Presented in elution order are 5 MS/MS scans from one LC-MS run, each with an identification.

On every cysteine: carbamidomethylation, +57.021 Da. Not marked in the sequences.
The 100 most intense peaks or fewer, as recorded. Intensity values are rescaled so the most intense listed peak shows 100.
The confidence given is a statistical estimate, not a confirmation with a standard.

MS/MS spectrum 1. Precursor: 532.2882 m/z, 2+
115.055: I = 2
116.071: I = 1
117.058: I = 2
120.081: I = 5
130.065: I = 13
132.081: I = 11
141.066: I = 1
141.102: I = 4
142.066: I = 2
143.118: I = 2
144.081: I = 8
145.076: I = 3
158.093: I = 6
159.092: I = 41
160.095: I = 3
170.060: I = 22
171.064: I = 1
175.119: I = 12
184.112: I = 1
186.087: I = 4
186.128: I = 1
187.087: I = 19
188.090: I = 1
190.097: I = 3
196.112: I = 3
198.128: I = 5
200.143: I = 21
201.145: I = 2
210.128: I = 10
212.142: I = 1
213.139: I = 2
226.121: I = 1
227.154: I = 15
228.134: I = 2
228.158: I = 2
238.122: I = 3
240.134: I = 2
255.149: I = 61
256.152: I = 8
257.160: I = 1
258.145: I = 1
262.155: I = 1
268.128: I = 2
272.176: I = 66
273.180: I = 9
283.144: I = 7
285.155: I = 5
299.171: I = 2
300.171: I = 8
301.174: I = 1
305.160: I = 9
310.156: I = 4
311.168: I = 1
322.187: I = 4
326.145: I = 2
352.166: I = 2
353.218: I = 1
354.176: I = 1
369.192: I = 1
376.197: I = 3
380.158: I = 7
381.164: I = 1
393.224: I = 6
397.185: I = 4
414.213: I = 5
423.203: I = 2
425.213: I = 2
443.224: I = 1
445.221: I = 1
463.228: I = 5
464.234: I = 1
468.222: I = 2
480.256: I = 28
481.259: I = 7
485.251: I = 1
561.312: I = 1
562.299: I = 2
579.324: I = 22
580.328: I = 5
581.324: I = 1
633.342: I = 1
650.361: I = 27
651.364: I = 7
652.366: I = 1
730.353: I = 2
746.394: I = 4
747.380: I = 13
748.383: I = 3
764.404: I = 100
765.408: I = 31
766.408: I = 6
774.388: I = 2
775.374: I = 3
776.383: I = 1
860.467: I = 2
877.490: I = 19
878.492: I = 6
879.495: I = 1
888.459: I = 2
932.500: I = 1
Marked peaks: 175.12 y1, 322.19 y2, 393.22 y3, 480.26 y4, 579.32 y5, 650.36 y6, 764.40 y7, 877.49 y8, 300.17 b2, 414.21 b3, 485.25 b4, 158.09 y1-NH3, 305.16 y2-NH3, 376.20 y3-NH3, 463.23 y4-NH3, 561.31 y5-H2O, 562.30 y5-NH3, 746.39 y7-H2O, 747.38 y7-NH3, 860.47 y8-NH3, 397.19 b3-NH3, 468.22 b4-NH3, 272.18 a2, 186.09 int. NA, 228.13 int. IN, 240.13 int. AVS-H2O, 258.15 int. AVS, 285.16 int. NAV, 299.17 int. INA, 120.08 imm(F), 159.09 imm(W), 160.10 imm(W) 13C, 273.18 a2 13C, 301.17 b2 13C, 464.23 y4-NH3 13C, 481.26 y4 13C, 580.33 y5 13C, 651.36 y6 13C, 652.37 y6 13C2, 748.38 y7-NH3 13C, 765.41 y7 13C, 766.41 y7 13C2, 878.49 y8 13C, 879.50 y8 13C2
Best hit: WINAVSAFR
Conf.: secure, 99%

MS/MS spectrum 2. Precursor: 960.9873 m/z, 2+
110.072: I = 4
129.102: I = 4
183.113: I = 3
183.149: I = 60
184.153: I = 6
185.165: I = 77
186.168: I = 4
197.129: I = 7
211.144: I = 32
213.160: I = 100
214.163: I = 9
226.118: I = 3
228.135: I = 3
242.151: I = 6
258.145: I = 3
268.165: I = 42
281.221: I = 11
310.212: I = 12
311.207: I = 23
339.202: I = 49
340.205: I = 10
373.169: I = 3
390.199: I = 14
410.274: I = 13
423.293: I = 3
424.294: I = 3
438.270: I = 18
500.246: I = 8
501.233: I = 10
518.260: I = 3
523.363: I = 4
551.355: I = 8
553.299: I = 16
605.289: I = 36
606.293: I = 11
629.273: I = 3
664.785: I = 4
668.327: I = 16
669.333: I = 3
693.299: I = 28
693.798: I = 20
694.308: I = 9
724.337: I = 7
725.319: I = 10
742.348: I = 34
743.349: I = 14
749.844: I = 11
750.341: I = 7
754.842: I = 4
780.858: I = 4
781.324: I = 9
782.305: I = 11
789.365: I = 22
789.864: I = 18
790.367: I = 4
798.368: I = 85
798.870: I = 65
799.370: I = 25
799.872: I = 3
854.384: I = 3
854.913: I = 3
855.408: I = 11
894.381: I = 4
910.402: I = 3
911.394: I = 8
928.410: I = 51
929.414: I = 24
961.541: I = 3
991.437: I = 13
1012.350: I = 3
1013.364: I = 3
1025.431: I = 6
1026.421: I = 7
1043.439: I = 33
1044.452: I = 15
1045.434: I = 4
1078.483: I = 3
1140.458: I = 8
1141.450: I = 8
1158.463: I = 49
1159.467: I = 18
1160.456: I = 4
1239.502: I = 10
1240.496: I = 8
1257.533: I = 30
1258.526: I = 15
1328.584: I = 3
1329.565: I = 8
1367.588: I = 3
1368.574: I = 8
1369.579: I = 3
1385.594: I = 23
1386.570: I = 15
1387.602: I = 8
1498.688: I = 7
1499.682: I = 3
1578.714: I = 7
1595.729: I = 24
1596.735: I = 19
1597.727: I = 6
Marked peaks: 390.20 y3, 518.26 y4, 605.29 y5, 742.35 y6, 928.41 y8, 1043.44 y9, 1158.46 y10, 1257.53 y11, 629.27 y11 2+, 664.79 y12 2+, 1385.59 y13, 693.30 y13 2+, 1498.69 y14, 749.84 y14 2+, 1595.73 y15, 798.37 y15 2+, 854.91 y16 2+, 213.16 b2, 423.29 b4, 129.10 y1-H2O, 258.15 y2-H2O, 373.17 y3-NH3, 500.25 y4-H2O, 501.23 y4-NH3, 724.34 y6-H2O, 725.32 y6-NH3, 910.40 y8-H2O, 1025.43 y9-H2O, 1026.42 y9-NH3, 1140.46 y10-H2O, 1367.59 y13-H2O, 1368.57 y13-NH3, 1578.71 y15-NH3, 789.37 y15-H2O 2+, 185.17 a2, 183.15 int. IP-CO, 211.14 int. IP, 228.14 int. GAV, 242.15 int. LGA, 268.17 int. PLG, 339.20 int. PLGA, 438.27 int. PLGAV, 553.30 int. PLGAVD, 110.07 imm(H), 184.15 int. IP-CO 13C, 186.17 a2 13C, 214.16 b2 13C, 340.21 int. PLGA 13C, 606.29 y5 13C, 693.80 y13 2+ 13C, 743.35 y6 13C, 750.34 y14 2+ 13C, 789.86 y15-H2O 2+ 13C, 790.37 y15-H2O 2+ 13C2, 798.87 y15 2+ 13C, 799.37 y15 2+ 13C2, 799.87 y15 2+ 13C3, 929.41 y8 13C, 1044.45 y9 13C, 1159.47 y10 13C, 1258.53 y11 13C, 1369.58 y13-NH3 13C, 1499.68 y14 13C, 1596.74 y15 13C, 1597.73 y15 13C2
Best hit: VLIPLGAVDDGEHSQNEK
Conf.: secure, 99%

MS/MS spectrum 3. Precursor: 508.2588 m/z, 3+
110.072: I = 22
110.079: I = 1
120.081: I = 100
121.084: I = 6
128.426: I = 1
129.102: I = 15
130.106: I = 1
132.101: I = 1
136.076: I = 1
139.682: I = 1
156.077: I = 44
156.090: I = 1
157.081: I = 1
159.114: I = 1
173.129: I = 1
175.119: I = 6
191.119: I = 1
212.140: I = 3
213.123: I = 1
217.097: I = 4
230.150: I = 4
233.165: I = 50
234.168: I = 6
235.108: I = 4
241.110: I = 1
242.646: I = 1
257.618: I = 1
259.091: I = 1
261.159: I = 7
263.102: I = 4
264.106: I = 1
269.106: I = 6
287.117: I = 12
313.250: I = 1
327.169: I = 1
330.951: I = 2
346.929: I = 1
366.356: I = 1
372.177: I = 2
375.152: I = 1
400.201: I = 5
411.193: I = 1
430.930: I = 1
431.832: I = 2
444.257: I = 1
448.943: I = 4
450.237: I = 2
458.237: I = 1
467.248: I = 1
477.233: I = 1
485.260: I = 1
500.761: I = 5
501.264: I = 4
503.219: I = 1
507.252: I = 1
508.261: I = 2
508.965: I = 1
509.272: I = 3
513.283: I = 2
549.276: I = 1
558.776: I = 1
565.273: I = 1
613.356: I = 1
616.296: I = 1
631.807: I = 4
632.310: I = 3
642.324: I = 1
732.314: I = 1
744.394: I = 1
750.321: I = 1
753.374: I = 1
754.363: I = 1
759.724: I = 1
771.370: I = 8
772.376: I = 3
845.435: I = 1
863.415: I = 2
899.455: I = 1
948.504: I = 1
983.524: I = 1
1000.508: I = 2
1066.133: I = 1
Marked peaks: 156.08 y1, 287.12 y2, 400.20 y3, 513.28 y4, 642.32 y5, 771.37 y6, 899.46 y7, 450.24 y7 2+, 1000.51 y8, 500.76 y8 2+, 631.81 y10 2+, 261.16 b2, 269.11 y2-H2O, 233.17 a2, 508.26 precursor 3+, 212.14 int. TK-H2O, 230.15 int. TK, 235.11 int. FD-CO, 259.09 int. EE, 263.10 int. FD, 372.18 int. EEI, 477.23 int. LFDT, 485.26 int. EEIL, 110.07 imm(H), 120.08 imm(F), 121.08 imm(F) 13C, 157.08 y1 13C, 234.17 a2 13C, 264.11 int. FD 13C, 501.26 y8 2+ 13C, 632.31 y10 2+ 13C, 772.38 y6 13C
Best hit: FLFDTKEEILMH
Conf.: secure, 99%

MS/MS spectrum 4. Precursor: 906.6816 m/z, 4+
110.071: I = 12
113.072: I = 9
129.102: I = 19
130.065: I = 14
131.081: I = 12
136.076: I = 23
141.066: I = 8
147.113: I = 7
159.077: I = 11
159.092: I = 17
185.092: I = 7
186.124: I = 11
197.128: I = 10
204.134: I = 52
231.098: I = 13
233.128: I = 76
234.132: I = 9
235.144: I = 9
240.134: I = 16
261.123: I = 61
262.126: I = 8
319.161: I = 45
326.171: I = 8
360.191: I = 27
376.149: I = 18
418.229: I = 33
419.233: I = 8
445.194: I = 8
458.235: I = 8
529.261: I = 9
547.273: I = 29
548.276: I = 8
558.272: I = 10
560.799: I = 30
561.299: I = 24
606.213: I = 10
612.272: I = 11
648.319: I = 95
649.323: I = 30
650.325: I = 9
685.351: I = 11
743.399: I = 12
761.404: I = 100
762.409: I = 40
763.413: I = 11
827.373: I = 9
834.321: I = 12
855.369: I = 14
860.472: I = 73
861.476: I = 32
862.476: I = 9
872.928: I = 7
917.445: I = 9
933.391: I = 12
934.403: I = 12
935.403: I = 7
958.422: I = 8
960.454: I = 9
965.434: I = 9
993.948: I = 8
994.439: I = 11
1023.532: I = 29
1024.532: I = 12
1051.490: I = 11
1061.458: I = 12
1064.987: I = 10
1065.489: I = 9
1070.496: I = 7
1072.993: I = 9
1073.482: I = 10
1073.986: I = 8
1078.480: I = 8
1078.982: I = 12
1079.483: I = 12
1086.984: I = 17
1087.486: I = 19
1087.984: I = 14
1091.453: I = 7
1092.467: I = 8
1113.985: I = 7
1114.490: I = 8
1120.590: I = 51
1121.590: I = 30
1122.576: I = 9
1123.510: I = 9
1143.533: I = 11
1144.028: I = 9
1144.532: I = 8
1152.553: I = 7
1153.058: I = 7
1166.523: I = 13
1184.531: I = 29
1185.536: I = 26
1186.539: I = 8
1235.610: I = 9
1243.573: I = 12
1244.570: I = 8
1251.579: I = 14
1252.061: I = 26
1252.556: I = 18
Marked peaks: 147.11 y1, 204.13 y2, 319.16 y3, 418.23 y4, 547.27 y5, 648.32 y6, 761.40 y7, 860.47 y8, 1023.53 y9, 1120.59 y10, 560.80 y10 2+, 1235.61 y11, 1152.55 y21 2+, 129.10 y1-H2O, 186.12 y2-H2O, 529.26 y5-H2O, 743.40 y7-H2O, 1243.57 b22-H2O 2+, 231.10 int. TE, 233.13 int. PY-CO, 261.12 int. PY, 360.19 int. PYV, 376.15 int. DPY, 445.19 int. TEVD, 612.27 int. PADRGD, 110.07 imm(H), 136.08 imm(Y), 159.09 imm(W), 234.13 int. PY-CO 13C, 262.13 int. PY 13C, 419.23 y4 13C, 548.28 y5 13C, 561.30 y10 2+ 13C, 649.32 y6 13C, 650.33 y6 13C2, 762.41 y7 13C, 763.41 y7 13C2, 861.48 y8 13C, 862.48 y8 13C2, 1024.53 y9 13C, 1121.59 y10 13C, 1153.06 y21 2+ 13C
Best hit: TVCFYGHLDVQPADRGDGWLTDPYVLTEVDGK
Conf.: probable, 90%

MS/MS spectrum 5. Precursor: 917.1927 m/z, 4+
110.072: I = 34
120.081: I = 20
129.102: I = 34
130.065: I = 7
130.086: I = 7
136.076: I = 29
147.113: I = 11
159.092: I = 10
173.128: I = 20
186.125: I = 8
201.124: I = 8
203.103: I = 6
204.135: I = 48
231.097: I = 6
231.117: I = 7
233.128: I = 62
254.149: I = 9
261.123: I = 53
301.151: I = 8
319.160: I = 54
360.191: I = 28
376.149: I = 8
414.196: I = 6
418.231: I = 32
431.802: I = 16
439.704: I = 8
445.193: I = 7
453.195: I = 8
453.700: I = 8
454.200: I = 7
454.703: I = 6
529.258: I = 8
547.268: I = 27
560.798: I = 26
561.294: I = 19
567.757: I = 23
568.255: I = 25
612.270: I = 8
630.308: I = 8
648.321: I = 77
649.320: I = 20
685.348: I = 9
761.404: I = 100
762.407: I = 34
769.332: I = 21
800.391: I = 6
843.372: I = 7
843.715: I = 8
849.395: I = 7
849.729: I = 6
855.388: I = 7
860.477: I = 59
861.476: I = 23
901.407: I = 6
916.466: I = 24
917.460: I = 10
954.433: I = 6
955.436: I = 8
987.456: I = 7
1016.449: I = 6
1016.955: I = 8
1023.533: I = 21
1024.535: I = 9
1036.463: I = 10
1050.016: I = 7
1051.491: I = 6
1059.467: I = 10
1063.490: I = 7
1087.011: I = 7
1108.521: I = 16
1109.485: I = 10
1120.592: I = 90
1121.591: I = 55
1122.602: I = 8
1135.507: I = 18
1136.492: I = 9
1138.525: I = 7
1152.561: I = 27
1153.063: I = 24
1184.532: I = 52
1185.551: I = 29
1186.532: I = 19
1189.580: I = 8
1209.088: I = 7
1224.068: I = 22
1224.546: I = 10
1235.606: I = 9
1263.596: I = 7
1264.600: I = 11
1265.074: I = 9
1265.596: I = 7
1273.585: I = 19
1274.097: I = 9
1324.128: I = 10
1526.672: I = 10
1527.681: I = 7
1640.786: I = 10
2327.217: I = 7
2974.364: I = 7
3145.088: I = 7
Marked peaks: 147.11 y1, 204.14 y2, 319.16 y3, 418.23 y4, 547.27 y5, 648.32 y6, 761.40 y7, 860.48 y8, 1023.53 y9, 1120.59 y10, 560.80 y10 2+, 1235.61 y11, 1152.56 y21 2+, 1135.51 b9, 568.26 b9 2+, 901.41 b15 2+, 987.46 b17 2+, 1273.59 b22 2+, 849.40 b22 3+, 129.10 y1-H2O, 130.09 y1-NH3, 186.13 y2-H2O, 301.15 y3-H2O, 529.26 y5-H2O, 630.31 y6-H2O, 445.19 b7-H2O 2+, 1265.07 b22-NH3 2+, 203.10 int. TE-CO, 231.10 int. TE, 233.13 int. PY-CO, 261.12 int. PY, 360.19 int. PYV, 376.15 int. DPY, 110.07 imm(H), 120.08 imm(F), 136.08 imm(Y), 159.09 imm(W), 649.32 y6 13C, 762.41 y7 13C, 849.73 b22 3+ 13C, 861.48 y8 13C, 1024.54 y9 13C, 1121.59 y10 13C, 1122.60 y10 13C2, 1153.06 y21 2+ 13C, 1274.10 b22 2+ 13C
Best hit: (ac)-TVCFYGHLDVQPADRGDGWLTDPYVLTEVDGK
Conf.: probable, 90%

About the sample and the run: Sample origin: Homo sapiens. Frag. method: HCD.